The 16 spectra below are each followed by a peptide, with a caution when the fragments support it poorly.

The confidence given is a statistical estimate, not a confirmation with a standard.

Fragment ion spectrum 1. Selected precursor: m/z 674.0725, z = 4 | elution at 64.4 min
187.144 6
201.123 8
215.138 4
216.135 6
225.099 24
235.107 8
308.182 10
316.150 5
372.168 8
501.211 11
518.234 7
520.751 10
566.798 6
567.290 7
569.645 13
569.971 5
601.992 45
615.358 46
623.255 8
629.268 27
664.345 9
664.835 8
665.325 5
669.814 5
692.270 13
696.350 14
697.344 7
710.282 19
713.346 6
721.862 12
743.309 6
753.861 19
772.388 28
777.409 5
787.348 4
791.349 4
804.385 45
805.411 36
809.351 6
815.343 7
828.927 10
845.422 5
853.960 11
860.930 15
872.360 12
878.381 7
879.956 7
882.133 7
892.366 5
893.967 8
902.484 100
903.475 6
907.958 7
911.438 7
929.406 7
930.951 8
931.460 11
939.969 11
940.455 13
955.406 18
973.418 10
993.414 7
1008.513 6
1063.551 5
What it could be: unknown

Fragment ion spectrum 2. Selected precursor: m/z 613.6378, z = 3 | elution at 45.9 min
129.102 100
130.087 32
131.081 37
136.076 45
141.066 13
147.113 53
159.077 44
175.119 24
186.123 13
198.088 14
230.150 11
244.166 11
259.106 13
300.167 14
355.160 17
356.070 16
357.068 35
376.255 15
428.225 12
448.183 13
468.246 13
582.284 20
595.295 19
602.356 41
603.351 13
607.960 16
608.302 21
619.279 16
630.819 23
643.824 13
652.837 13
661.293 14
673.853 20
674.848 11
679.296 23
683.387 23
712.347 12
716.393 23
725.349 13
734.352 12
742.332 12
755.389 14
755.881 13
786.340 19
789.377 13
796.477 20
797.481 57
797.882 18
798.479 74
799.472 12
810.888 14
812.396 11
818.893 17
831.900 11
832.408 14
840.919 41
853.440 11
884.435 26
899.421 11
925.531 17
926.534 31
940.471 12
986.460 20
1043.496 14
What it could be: none found

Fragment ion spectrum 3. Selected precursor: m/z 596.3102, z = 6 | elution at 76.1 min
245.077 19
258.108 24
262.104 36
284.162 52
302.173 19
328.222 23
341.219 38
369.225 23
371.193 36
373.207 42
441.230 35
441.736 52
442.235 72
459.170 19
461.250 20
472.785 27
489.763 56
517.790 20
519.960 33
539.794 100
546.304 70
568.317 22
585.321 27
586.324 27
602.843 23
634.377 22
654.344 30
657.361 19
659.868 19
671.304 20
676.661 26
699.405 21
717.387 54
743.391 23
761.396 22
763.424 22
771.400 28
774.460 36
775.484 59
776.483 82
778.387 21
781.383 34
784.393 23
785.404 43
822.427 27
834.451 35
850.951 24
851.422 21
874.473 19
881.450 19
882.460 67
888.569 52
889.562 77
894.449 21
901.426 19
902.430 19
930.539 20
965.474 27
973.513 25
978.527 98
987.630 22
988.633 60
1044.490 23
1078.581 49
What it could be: unidentified

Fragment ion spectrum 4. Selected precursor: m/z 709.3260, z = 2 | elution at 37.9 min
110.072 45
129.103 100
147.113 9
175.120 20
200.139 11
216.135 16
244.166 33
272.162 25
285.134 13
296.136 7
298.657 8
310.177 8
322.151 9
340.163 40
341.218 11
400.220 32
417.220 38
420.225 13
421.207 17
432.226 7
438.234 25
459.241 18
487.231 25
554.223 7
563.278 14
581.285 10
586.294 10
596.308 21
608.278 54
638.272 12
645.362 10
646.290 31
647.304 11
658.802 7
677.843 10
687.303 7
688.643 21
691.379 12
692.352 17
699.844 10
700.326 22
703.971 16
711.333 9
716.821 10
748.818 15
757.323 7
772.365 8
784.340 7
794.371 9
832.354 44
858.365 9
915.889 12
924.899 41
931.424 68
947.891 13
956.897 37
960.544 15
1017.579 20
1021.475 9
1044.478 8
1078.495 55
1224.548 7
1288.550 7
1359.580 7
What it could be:
- TTHFVE[+57.0215]GGDAGNR (0.70)
Ions assigned: imm H at 110.072, y1 at 175.120, b3-H2O at 322.151, b3 at 340.163, y4 at 417.220, b4 at 487.231, b5 at 586.294, y11++ at 608.278, y7 at 646.290, y12++ at 658.802, p-H2O++ at 700.326, b6 at 772.365, y8 at 832.354, y9 at 931.424, y10 at 1078.495

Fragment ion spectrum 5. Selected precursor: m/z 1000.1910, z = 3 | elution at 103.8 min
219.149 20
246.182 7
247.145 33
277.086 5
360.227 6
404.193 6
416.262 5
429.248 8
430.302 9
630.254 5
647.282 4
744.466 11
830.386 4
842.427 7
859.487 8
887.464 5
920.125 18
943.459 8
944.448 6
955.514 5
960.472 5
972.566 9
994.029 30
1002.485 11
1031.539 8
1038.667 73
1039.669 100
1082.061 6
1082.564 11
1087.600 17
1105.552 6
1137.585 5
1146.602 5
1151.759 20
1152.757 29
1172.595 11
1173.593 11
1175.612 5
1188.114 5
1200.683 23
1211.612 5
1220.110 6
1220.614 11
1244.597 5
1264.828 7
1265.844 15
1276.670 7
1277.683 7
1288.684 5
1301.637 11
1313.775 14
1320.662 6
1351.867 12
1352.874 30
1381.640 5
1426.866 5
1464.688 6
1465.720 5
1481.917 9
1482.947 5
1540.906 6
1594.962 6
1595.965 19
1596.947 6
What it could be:
- VFLSLM[+15.9949]ETGW[+15.9949]FDNLLLDIDKADAIVK (0.70)
Ions assigned: a2 at 219.149, y2 at 246.182, b2 at 247.145, b3 at 360.227, b4-H2O at 429.248, y4 at 430.302, y7 at 744.466, y8 at 859.487, y9 at 972.566, y17-H2O++ at 994.029, y18++ at 1031.539, y19++ at 1082.061, y19++ iso1 at 1082.564, y10 at 1087.600, y20-H2O++ at 1137.585, y20++ at 1146.602, y21-CH4SO++ at 1188.114, y11 at 1200.683, y21-NH3++ at 1211.612, y21++ at 1220.110, y21++ iso1 at 1220.614, y22++ at 1276.670, y12 at 1313.775, b23++ at 1320.662, y13 at 1426.866, y14 at 1540.906

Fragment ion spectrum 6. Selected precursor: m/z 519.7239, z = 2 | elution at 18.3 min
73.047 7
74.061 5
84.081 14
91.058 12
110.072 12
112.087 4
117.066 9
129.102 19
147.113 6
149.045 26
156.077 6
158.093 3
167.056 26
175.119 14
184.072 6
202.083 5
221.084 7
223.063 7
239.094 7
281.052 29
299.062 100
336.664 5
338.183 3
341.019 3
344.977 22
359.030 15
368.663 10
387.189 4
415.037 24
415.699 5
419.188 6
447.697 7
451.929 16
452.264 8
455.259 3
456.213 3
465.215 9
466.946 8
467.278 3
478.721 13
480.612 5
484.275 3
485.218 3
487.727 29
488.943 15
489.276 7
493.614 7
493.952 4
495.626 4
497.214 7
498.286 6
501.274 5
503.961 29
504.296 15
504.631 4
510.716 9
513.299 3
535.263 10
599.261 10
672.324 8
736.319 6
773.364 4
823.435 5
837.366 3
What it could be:
- [+57.0215]-SGTHNM[+15.9949]YR (0.75)
Ions assigned: imm T at 74.061, imm H at 110.072, imm R-NH3 at 112.087, a1 at 117.066, y1-NH3 at 158.093, y1 at 175.119, b2-H2O at 184.072, b2 at 202.083, y5-CH4SO++ at 336.664, y2 at 338.183, y5++ at 368.663, y6-CH4SO++ at 387.189, y7-CH4SO++ at 415.699, y6++ at 419.188, y7++ at 447.697, y3 at 485.218, p-CH4SO++ at 487.727, p-H2O++ at 510.716, y4-CH4SO at 535.263, y4 at 599.261, y5-CH4SO at 672.324, y5 at 736.319, y6-CH4SO at 773.364, y6 at 837.366

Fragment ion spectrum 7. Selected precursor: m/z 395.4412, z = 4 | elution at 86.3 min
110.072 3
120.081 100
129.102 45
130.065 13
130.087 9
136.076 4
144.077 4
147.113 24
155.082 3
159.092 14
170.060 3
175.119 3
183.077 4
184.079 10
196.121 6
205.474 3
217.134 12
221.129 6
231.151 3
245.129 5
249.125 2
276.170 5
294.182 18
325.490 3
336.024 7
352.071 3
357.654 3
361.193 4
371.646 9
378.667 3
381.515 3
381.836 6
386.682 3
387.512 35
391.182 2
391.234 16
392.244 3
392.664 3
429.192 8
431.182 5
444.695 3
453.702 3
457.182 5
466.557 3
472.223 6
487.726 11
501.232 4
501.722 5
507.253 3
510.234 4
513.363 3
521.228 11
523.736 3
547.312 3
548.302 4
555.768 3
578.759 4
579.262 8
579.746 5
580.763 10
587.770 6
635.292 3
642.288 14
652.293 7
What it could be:
- FKEANNFLWPFK with a calcium ion in place of two protons (+37.947 Da) (unlocalised) (0.90)
Ions assigned: imm F at 120.081, y1-H2O at 129.102, y1-NH3 at 130.087, y1 at 147.113, imm W at 159.092, y3++ at 196.121, b2 at 276.170, y2 at 294.182, b6++ at 371.646, p-NH3++++ at 391.182, y3 at 391.234, b8++ at 501.722, y10++ at 652.293

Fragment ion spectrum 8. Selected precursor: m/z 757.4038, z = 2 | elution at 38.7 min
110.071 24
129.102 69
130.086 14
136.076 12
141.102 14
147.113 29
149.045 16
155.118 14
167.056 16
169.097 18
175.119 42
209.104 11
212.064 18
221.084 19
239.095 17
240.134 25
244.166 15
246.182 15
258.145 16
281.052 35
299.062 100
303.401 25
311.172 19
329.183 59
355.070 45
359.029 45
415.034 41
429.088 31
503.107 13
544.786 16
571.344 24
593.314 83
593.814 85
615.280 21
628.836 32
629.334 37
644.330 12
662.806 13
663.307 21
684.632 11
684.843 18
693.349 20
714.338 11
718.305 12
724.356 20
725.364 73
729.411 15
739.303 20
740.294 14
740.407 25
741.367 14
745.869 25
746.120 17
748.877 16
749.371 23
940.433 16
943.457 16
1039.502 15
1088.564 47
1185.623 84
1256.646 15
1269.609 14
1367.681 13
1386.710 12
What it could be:
- KEAPP[+15.9949]M[+15.9949]EKPEVVK (0.70)
Ions assigned: y1-H2O at 129.102, y1-NH3 at 130.086, y1 at 147.113, b2-H2O at 240.134, y2 at 246.182, b2 at 258.145, b3-H2O at 311.172, b3 at 329.183, y9++ at 544.786, y5 at 571.344, y10++ at 593.314, y10++ iso1 at 593.814, internal PP[+15.9949]M[+15.9949]EK at 615.280, y11++ at 628.836, y11++ iso1 at 629.334, y12-NH3++ at 684.843, y12++ at 693.349, p-NH3++ at 748.877, b8 at 943.457, y9 at 1088.564, y10 at 1185.623, y11 at 1256.646, b12 at 1367.681

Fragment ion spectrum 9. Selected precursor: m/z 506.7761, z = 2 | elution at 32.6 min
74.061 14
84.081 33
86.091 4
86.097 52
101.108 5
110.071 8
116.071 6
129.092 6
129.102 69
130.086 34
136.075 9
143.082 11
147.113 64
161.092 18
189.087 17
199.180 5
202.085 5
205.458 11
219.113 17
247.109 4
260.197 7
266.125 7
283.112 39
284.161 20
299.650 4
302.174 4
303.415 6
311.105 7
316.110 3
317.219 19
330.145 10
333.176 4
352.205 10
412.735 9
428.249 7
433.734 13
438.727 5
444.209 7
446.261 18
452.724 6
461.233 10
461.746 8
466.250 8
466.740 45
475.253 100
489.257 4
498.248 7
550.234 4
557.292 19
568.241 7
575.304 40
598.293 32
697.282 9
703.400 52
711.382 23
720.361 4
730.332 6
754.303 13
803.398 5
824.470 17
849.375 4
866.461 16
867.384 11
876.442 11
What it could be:
- TSLPWQ[-17.0265]GLK (0.75)
Ions assigned: a1 at 74.061, imm K-NH3 at 84.081, imm L/I at 86.097, imm K at 101.108, y1-H2O at 129.102, y1-NH3 at 130.086, y1 at 147.113, a2 at 161.092, b2 at 189.087, y2 at 260.197, b3-H2O at 284.161, b3 at 302.174, y3 at 317.219, y7++ at 412.735, y4 at 428.249, y6 at 711.382, y7 at 824.470

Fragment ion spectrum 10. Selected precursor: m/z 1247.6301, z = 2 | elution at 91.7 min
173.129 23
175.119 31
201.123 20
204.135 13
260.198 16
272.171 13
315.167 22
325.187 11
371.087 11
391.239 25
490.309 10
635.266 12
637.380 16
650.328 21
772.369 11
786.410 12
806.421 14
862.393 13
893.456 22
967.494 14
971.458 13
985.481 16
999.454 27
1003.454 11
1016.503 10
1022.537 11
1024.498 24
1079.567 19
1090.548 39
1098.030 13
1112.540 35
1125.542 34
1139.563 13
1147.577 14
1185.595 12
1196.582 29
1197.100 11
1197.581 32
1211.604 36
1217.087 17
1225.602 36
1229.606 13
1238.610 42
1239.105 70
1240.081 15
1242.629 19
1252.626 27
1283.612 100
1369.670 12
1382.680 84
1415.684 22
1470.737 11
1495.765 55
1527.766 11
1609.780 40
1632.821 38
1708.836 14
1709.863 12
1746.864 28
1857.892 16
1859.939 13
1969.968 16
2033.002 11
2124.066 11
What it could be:
- SINPLGGFVH[+57.0215]YGEVTNDFVMLK (0.75)
Ions assigned: a2 at 173.129, b2 at 201.123, y2 at 260.198, b3 at 315.167, internal INP at 325.187, y3 at 391.239, y4 at 490.309, y5 at 637.380, b12++ at 650.328, b8 at 786.410, y8 at 967.494, y17++ at 985.481, b10 at 1079.567, y19++ at 1090.548, y20++ at 1147.577, b11-NH3 at 1225.602, p-H2O++ at 1238.610, p-NH3++ at 1239.105, b11 at 1242.629, y11 at 1252.626, y12 at 1415.684, b14 at 1527.766, y13 at 1609.780, y14 at 1708.836, b17 at 1857.892, y17 at 1969.968

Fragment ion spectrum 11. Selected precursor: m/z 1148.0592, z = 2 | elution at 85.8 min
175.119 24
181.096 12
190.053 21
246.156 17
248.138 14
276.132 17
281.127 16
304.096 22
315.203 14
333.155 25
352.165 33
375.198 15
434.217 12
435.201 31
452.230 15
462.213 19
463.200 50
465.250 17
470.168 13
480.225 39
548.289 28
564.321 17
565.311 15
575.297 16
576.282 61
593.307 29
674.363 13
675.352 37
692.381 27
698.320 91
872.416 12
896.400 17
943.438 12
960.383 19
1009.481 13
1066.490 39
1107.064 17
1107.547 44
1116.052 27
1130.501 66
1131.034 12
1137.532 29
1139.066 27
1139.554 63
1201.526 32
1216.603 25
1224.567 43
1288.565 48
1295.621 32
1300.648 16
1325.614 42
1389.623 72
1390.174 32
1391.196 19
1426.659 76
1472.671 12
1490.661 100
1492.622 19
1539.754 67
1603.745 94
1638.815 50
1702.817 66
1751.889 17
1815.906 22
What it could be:
- QFGFIVLTTSAGIM[+15.9949]DH[+57.0215]EEAR (0.50)
- QFGFIVLTTSAGIM[+15.9949]DHE[+57.0215]EAR (0.20)
Ions assigned for the leading candidate: y1 at 175.119, y2 at 246.156, a2 at 248.138, b2 at 276.132, b3 at 333.155, internal FGF at 352.165, y3 at 375.198, a4 at 452.230, b4-H2O at 462.213, b4-NH3 at 463.200, internal FGFI at 465.250, b4 at 480.225, a5 at 565.311, b5-H2O at 575.297, b5-NH3 at 576.282, b5 at 593.307, b6-H2O at 674.363, b6-NH3 at 675.352, b6 at 692.381, y5 at 698.320, y7 at 960.383, y9-CH4SO at 1066.490, y9 at 1130.501, y10-CH4SO at 1137.532, p-H2O++ at 1139.066, p-NH3++ at 1139.554, y10 at 1201.526, y11-CH4SO at 1224.567, y11 at 1288.565, y12-CH4SO at 1325.614, y12 at 1389.623, y13-CH4SO at 1426.659, y13-H2O at 1472.671, y13 at 1490.661, y14 at 1603.745, y15-CH4SO at 1638.815, y15 at 1702.817, y16-CH4SO at 1751.889, y16 at 1815.906

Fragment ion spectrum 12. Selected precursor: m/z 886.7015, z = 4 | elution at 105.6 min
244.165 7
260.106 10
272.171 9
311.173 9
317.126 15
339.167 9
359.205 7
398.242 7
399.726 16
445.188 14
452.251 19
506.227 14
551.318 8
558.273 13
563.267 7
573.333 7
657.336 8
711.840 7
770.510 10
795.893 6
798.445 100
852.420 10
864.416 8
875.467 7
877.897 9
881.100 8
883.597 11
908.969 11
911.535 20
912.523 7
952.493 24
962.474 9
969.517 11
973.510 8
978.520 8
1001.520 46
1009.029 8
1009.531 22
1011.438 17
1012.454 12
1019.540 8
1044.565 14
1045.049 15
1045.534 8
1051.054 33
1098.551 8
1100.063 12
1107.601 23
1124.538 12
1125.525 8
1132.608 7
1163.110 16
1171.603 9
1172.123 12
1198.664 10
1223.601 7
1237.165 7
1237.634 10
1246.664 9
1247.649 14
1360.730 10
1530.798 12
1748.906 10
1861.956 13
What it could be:
- FSADKVDTM[+15.9949]IVQAISLLDDLDKE[+57.0215]LNNYIMR (0.20)
- FSADKVDTM[+15.9949]IVQAISLLDDLDK[+57.0215]ELNNYIMR (0.10)
Ions assigned for the leading candidate: b9++ at 506.227, b13++ at 711.840, b8 at 864.416, y15-H2O++ at 952.493, b18-H2O++ at 973.510, b9 at 1011.438, b10 at 1124.538, b11 at 1223.601, y9 at 1237.634

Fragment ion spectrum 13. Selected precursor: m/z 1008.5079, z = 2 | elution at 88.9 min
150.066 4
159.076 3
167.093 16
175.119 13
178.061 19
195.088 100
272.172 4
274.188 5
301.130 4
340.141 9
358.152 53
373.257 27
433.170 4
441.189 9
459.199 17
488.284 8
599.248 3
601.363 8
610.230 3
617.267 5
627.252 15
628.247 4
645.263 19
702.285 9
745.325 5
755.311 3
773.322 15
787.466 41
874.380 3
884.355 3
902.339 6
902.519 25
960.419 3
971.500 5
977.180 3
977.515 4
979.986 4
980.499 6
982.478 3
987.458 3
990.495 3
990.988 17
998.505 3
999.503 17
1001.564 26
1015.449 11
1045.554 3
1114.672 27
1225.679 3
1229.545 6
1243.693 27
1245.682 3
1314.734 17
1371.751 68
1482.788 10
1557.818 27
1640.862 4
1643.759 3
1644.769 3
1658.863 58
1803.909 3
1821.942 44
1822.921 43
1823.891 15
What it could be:
- GHYTE[+57.0215]GAELVDSVLDVVR (0.90)
Chemical formula: C87H138N24O31
Mass error: +2.6 ppm
Ions assigned: a2 at 167.093, y1 at 175.119, b2 at 195.088, y2 at 274.188, internal HY at 301.130, b3-H2O at 340.141, b3 at 358.152, y3 at 373.257, b4-H2O at 441.189, b4 at 459.199, y4 at 488.284, y5 at 601.363, a5 at 617.267, b5-H2O at 627.252, b5 at 645.263, b6 at 702.285, a7 at 745.325, b7-H2O at 755.311, b7 at 773.322, y7 at 787.466, b8-H2O at 884.355, a9 at 987.458, p-H2O++ at 999.503, y9 at 1001.564, b9 at 1015.449, y11-H2O at 1225.679, b11 at 1229.545, y11 at 1243.693, y12 at 1314.734, y13 at 1371.751, y14 at 1557.818, y15-H2O at 1640.862, b15 at 1643.759, b15 iso1 at 1644.769, y15 at 1658.863, y16-H2O at 1803.909, b17-H2O at 1823.891

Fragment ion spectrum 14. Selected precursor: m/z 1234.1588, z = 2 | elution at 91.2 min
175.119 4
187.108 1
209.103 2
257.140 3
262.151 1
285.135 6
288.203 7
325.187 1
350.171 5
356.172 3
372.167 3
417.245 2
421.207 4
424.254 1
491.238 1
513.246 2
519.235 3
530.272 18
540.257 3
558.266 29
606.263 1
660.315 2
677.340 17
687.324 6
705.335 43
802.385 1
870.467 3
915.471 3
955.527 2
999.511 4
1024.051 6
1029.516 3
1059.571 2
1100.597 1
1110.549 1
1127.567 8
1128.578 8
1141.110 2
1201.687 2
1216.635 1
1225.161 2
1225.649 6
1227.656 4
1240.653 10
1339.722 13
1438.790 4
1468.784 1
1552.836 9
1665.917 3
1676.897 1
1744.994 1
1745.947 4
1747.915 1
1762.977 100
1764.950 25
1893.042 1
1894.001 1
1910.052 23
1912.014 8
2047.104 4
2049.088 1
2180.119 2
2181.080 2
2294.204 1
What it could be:
- SVYAHFPINVVIQEN[-17.0265]GSLVEIR (0.65)
Ions assigned: y1 at 175.119, b2 at 187.108, internal AH at 209.103, internal HF-CO at 257.140, internal HF at 285.135, y2 at 288.203, internal PIN at 325.187, b3 at 350.171, internal AHF at 356.172, internal YAH at 372.167, y3 at 417.245, b4 at 421.207, internal PINV at 424.254, internal YAHF at 519.235, a5 at 530.272, b5-H2O at 540.257, b5 at 558.266, a6 at 677.340, b6-H2O at 687.324, b6 at 705.335, b7 at 802.385, y8 at 870.467, b8 at 915.471, y17++ at 955.527, y9 at 999.511, y18++ at 1024.051, b9 at 1029.516, y19++ at 1059.571, y10-NH3 at 1110.549, y10 at 1127.567, b10 at 1128.578, y20++ at 1141.110, p-NH3++ at 1225.649, b11 at 1227.656, y11 at 1240.653, y12 at 1339.722, y13 at 1438.790, b13 at 1468.784, y14 at 1552.836, y15 at 1665.917, y16-NH3 at 1745.947, y16 at 1762.977, y17 at 1910.052, y18 at 2047.104, b20 at 2180.119

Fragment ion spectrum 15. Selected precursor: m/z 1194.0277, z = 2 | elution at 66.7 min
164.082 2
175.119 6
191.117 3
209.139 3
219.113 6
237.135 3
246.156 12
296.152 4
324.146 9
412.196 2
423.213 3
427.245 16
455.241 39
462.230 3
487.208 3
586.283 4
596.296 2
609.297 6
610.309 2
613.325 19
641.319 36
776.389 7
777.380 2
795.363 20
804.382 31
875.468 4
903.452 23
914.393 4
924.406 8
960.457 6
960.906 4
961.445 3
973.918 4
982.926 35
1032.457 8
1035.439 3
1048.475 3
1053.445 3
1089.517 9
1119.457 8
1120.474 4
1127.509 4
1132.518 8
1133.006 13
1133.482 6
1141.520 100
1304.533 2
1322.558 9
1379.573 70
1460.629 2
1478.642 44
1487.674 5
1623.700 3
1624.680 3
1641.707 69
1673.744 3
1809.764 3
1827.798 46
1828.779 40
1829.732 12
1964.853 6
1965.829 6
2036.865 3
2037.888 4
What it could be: no peptide assigned

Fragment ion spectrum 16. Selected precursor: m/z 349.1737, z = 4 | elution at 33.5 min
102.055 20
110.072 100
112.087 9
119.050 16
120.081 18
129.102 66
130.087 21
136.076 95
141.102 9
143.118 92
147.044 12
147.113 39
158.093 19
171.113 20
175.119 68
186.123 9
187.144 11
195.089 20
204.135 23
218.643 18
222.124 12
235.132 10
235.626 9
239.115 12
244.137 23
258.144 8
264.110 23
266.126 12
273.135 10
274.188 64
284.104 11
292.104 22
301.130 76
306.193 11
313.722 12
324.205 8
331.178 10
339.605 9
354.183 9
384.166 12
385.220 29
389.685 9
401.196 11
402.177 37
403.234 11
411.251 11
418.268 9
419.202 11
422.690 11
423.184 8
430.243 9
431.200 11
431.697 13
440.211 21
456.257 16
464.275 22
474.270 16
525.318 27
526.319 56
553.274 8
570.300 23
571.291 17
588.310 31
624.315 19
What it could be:
- YHTIN[-17.0265]GHNAEVR (0.55)
- YHTINGHN[-17.0265]AEVR (0.20)
Ions assigned for the leading candidate: imm E at 102.055, imm H at 110.072, imm R-NH3 at 112.087, imm Y at 136.076, y1-NH3 at 158.093, y1 at 175.119, internal GH at 195.089, internal HT at 239.115, a2 at 273.135, y2 at 274.188, internal N[-17.0265]GH at 292.104, b2 at 301.130, y6-H2O++ at 354.183, b3-H2O at 384.166, y3-H2O at 385.220, b3 at 402.177, y3 at 403.234, y8-H2O++ at 431.200, y8-NH3++ at 431.697, y8++ at 440.211, y4-H2O at 456.257, y4 at 474.270, y5-H2O at 570.300, y5-NH3 at 571.291, y5 at 588.310

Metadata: Derived from Homo sapiens. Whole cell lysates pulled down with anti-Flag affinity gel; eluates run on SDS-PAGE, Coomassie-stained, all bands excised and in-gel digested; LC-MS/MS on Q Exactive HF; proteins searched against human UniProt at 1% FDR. Proteolysis was carried out with trypsin. Acquired on Q Exactive HF with HCD.